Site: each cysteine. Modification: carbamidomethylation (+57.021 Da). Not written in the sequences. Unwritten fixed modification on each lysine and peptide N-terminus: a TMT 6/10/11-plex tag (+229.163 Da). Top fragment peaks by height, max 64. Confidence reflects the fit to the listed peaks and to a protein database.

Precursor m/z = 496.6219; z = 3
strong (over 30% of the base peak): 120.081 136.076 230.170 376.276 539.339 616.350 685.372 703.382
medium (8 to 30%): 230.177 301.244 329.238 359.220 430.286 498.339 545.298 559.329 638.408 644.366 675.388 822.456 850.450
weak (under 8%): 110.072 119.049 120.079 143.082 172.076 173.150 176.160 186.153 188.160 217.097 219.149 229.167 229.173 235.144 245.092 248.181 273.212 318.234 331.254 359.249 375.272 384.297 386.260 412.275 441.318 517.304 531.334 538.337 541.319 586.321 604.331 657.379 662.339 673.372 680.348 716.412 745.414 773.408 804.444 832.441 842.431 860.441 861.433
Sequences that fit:
* VTEGSFVYK - 0.99
PTMs: only the fixed ones; Molecular formula: C64[13C]8H112N12[15N]2O19; Theoretical neutral mass: 1486.8437 Da; Error: +0.1 ppm; Bonds covered: 8 of 8; Measured neutral mass: 1486.844 Da
Fragment annotation:
120.081 F immonium
136.076 Y immonium
230.170 tag ion
301.244 a1
329.238 b1
359.249 y1-NH3
376.276 y1
412.275 b2-H2O
430.286 b2
531.334 a3
539.339 y2
541.319 b3-H2O
559.329 b3
616.350 b4
638.408 y3
675.388 a5
685.372 b5-H2O
703.382 b5
822.456 a6
832.441 b6-H2O
850.450 b6

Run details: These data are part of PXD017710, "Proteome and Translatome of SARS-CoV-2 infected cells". The sample under study is from Homo sapiens. Experimental condition: run type: fraction series; material: cells; fraction: 5. Cleaved with trypsin. Instrument: Q Exactive HF (fragmentation by HCD).